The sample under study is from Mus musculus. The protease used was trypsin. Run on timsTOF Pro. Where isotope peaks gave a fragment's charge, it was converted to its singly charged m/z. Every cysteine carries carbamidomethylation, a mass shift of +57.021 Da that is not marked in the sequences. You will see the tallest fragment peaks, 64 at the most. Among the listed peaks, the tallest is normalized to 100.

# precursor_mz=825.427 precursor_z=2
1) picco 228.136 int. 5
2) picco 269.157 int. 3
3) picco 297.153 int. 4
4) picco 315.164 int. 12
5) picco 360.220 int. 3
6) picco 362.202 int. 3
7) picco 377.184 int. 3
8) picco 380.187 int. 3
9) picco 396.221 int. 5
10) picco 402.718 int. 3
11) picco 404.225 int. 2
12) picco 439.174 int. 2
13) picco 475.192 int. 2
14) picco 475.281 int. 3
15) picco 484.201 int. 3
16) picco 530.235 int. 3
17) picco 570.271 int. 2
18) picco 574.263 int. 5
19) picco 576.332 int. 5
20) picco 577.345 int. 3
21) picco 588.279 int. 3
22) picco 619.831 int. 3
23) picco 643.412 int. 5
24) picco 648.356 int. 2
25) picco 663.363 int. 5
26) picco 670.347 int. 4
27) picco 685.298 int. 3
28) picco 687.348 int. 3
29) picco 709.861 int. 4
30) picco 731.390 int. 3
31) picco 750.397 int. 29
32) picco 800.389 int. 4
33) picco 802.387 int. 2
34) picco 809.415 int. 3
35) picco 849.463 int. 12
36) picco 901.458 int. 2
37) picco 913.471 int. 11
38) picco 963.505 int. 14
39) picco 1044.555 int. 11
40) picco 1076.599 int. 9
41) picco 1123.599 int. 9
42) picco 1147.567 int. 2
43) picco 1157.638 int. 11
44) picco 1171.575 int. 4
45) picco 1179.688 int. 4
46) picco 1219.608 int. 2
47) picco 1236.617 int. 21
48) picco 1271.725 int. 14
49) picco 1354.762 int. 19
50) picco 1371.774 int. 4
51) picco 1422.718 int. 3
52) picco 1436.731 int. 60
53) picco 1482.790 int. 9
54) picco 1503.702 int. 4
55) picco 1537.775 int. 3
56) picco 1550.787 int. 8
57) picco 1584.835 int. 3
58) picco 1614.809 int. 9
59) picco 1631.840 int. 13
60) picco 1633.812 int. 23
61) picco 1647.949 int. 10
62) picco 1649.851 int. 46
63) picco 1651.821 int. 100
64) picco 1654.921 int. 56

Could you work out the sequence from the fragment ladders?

Precursor record: m/z 825.427 | charge 2+ | neutral mass 1648.839 Da.

Reading the y ions from the C-terminus, with water plus a proton (19.018) as the start:
y(n) 362.202: +343.184 = residues not identified by this step
y(n) 475.281: +113.079 = L/I
y(n) 576.332: +101.051 = T
y(n) 663.363: +87.031 = S
y(n) 750.397: +87.034 = S
y(n) 849.463: +99.066 = V
y(n) 963.505: +114.042 = N
y(n) 1076.599: +113.094 = L/I
y(n) 1236.617: +160.018 = C(+57.02)
y(n) 1422.718: +186.101 = a gap that could be S + V
y(n) 1550.787: +128.069 = Q
The gap from the last y ion to the whole peptide (MH+) is 99.06, which corresponds to V

Reading from the N-terminal end, the b series starts at a proton (1.007):
b2 228.136: +227.129 = a gap that could be A + R, or L/I + N, or Q + V
b3 315.164: +87.028 = S
b5 574.263: +259.099 = a gap that could be C(+57.02) + V, or M + Q
b6 687.348: +113.085 = L/I

Between the cleavages of b 315.164 and y 1236.617, by the precursor mass: 99.07 = V

Together the steps give VQSVCLNVSSTL<343.184>, with each open stretch written as its mass. Read L as L or I.

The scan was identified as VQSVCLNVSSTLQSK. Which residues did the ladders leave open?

- QSK: calculated 343.186, observed 343.184
Total: 1648.845 Da calculated, 1648.839 Da from the precursor.

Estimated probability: 0.99
Interpreted peaks: 228.14 [b2]; 297.15 [b3-H2O]; 315.16 [b3]; 362.20 [y3]; 396.22 [b4-H2O]; 475.19 [int QSVC]; 475.28 [y4]; 574.26 [b5]; 576.33 [y5]; 663.36 [y6]; 687.35 [b6]; 750.40 [y7]; 849.46 [y8]; 963.51 [y9]; 1076.60 [y10]; 1236.62 [y11]; 1422.72 [y13]; 1550.79 [y14]; 1649.85 [prec]